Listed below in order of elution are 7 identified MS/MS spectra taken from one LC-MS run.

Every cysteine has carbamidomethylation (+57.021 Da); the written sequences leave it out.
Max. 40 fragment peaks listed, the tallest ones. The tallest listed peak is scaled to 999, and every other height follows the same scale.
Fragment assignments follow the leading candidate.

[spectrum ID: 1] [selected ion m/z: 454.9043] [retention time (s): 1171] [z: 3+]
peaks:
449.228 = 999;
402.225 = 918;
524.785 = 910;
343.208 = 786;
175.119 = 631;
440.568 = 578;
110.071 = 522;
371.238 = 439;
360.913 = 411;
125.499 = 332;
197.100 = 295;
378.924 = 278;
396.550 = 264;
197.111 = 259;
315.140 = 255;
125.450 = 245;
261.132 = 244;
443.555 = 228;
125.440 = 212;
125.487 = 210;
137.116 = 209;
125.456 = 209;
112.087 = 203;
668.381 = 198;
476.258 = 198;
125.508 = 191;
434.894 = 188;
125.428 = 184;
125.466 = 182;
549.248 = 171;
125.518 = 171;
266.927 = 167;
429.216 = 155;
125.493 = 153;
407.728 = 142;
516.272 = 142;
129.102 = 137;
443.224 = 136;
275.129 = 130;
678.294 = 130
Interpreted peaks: imm H at 110.071, imm R-NH3 at 112.087, y1 at 175.119, b4²⁺ at 275.129, b2 at 315.140, y6²⁺ at 343.208, y3 at 371.238, y10³⁺ at 402.225, y7²⁺ at 407.728, p-NH3³⁺ at 449.228, y8²⁺ at 476.258, y9-NH3²⁺ at 516.272, y9²⁺ at 524.785, b4 at 549.248, y6-NH3 at 668.381, b5 at 678.294
Leading candidate: [+43.0058]-DRPHEGTRPVR (almost certain)
Share of listed intensity explained: 55%
Backbone bonds with an ion: 7 of 10

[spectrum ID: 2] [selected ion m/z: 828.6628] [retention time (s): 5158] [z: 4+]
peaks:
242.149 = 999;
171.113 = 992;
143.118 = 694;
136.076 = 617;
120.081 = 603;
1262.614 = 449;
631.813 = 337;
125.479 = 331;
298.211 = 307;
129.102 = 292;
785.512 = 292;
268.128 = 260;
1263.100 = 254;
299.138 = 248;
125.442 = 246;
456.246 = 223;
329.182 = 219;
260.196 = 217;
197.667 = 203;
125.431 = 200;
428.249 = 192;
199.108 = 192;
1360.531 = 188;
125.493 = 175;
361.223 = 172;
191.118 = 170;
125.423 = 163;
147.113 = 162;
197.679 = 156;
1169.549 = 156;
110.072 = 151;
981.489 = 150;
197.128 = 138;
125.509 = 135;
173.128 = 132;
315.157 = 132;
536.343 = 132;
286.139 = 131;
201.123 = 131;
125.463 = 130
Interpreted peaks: imm H at 110.072, imm F at 120.081, y1-H2O at 129.102, imm Y at 136.076, a2 at 143.118, y1 at 147.113, b2 at 171.113, int SI-CO at 173.128, int PT at 199.108, int SI at 201.123, b3 at 242.149, y2 at 260.196, int PTS-H2O at 268.128, int PTS at 286.139, y4 at 536.343, y8 at 981.489, y19²⁺ at 1169.549
Leading candidate: GIAFPTSISVNNCVCHFSPLKSDQDYILK at M+1 (highly likely)
Share of listed intensity explained: 54%
Backbone bonds with an ion: 7 of 28

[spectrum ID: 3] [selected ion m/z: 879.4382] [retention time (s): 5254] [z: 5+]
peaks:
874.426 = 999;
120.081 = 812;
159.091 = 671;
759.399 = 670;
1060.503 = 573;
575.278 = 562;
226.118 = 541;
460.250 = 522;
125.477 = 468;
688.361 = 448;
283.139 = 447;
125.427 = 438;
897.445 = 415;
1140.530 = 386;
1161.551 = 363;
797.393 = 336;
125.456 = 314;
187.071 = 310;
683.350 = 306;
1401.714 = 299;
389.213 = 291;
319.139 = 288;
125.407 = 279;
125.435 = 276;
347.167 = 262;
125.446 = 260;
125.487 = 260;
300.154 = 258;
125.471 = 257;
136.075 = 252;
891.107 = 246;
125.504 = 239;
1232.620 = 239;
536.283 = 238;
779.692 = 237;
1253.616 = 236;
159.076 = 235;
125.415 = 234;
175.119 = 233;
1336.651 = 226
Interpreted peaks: imm F at 120.081, imm Y at 136.075, int GE-CO at 159.076, imm W at 159.091, y1 at 175.119, int GE at 187.071, int PQ at 226.118, int PQG at 283.139, b3 at 300.154, y3 at 347.167, y4 at 460.250, y5 at 575.278, y6 at 688.361, y7 at 759.399, y8 at 874.426, y9 at 1060.503, y10 at 1161.551, b12 at 1232.620, b24-NH3²⁺ at 1336.651, b25²⁺ at 1401.714
Leading candidate: LGEVVNTHGPVEPDKDNIRQEPYTLPQGFTWDALDLGDR at M+1 (highly likely)
Share of listed intensity explained: 60%
Backbone bonds with an ion: 12 of 38

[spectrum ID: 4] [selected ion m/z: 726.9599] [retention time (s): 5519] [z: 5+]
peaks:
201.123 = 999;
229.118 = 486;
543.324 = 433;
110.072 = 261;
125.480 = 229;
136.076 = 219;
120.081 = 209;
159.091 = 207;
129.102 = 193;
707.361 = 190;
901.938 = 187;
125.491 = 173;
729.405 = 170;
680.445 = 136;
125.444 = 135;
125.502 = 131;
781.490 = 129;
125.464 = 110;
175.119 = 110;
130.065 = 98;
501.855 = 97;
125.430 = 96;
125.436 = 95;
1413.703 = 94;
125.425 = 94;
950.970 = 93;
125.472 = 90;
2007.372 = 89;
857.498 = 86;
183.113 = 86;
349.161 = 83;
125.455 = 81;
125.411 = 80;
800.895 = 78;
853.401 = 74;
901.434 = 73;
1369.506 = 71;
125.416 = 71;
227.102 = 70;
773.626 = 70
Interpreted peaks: imm H at 110.072, imm Y at 136.076, imm W at 159.091, y1 at 175.119, a2 at 201.123, int PE at 227.102, b2 at 229.118, int PNH at 349.161, y5 at 543.324, y12²⁺ at 707.361, y6 at 729.405, y7 at 857.498, y15²⁺ at 901.434, y15²⁺ isotope at 901.938, y16²⁺ at 950.970, y12 at 1413.703
Leading candidate: DLVPNHLSYYLYNHVAMWPEQSDKWPTAVR at M+1 (highly likely)
Share of listed intensity explained: 58%
Backbone bonds with an ion: 8 of 29

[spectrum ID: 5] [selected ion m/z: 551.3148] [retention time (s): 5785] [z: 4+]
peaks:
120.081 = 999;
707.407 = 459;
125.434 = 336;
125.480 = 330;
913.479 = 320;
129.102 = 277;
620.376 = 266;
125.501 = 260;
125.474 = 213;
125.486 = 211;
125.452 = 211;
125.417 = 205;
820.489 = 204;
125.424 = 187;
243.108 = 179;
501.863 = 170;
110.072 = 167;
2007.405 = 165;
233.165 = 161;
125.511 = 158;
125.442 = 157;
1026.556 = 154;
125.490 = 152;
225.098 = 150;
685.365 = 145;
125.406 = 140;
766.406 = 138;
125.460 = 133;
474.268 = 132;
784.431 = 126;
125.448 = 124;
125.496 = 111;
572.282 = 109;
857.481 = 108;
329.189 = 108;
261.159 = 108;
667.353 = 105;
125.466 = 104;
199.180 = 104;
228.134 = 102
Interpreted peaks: imm H at 110.072, imm F at 120.081, y1-H2O at 129.102, int SH at 225.098, int LN at 228.134, a2 at 233.165, int NQ at 243.108, b2 at 261.159, int PTFK at 474.268, b5 at 572.282, y5 at 620.376, b6-H2O at 667.353, b6 at 685.365, y6 at 707.407, b7 at 784.431, y7 at 820.489, b8 at 913.479, b9 at 1026.556
Leading candidate: FLSHSLVELLNQISPTFKK at M+1 (highly likely)
Share of listed intensity explained: 52%
Backbone bonds with an ion: 9 of 18

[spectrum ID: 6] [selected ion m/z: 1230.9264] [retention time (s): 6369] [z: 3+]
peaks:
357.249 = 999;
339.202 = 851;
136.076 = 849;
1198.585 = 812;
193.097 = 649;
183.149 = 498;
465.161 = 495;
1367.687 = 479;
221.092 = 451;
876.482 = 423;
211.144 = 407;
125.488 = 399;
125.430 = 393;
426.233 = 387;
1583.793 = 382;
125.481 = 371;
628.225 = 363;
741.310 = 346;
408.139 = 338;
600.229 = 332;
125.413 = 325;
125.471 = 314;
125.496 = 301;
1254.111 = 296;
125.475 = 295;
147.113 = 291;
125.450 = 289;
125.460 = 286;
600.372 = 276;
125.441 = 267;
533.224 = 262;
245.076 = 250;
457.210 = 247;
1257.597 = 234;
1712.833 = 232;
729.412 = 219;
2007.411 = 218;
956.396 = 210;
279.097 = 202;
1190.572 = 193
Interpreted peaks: imm Y at 136.076, y1 at 147.113, int PL-CO at 183.149, a2 at 193.097, int PL at 211.144, b2 at 221.092, int ED at 245.076, int DY at 279.097, int PLQ at 339.202, y3 at 357.249, int YED at 408.139, int LQSP at 426.233, int PLMD at 457.210, b4 at 465.161, a5 at 600.229, y5 at 600.372, b5 at 628.225, y6 at 729.412, b6 at 741.310, y7 at 876.482, b8 at 956.396, y20²⁺ at 1198.585, y21-NH3²⁺ at 1254.111, y23²⁺ at 1367.687, y13 at 1583.793, y14 at 1712.833
Leading candidate: GYEDYLQSPLQPLMDNLESQTYEVFEKDPIK at M+1 (highly likely)
Share of listed intensity explained: 73%
Backbone bonds with an ion: 13 of 30

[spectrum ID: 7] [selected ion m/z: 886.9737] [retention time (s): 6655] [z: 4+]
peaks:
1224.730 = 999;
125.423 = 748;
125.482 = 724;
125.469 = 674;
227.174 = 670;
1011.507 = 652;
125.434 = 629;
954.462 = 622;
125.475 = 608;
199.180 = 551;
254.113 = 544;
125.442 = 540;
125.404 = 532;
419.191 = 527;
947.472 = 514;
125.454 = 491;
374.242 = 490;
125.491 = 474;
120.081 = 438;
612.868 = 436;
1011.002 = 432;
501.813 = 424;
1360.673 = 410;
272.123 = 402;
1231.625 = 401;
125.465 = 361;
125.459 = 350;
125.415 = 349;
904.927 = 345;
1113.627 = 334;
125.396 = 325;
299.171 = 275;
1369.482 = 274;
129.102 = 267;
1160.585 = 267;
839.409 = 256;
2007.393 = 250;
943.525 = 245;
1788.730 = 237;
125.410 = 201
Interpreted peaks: imm F at 120.081, y1-H2O at 129.102, a2 at 199.180, b2 at 227.174, int EAA-H2O at 254.113, int EAA at 272.123, int IAN at 299.171, b3 at 374.242, y15²⁺ at 839.409, y16²⁺ at 904.927, b10 at 943.525, y8 at 947.472, y17²⁺ at 954.462, y18²⁺ at 1011.002, y18²⁺ isotope at 1011.507, b12 at 1113.627, y11 at 1231.625, y12 at 1360.673
Leading candidate: ILFLGAGEAALGIANLIVMSMVENGLSEQEAQKK (highly likely)
Share of listed intensity explained: 43%
Backbone bonds with an ion: 11 of 33

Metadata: The sample was taken from Homo sapiens. Burkitt lymphoma cell lysates digested; whole proteome and phosphotyrosine-enriched peptides analysed by LC-MS/MS on a Q Exactive. The sample: material: Burkitt lymphoma cells; extract: whole proteome; method: Q Exactive LC-MS/MS. For digestion, trypsin was used. The spectra were recorded with HCD fragmentation.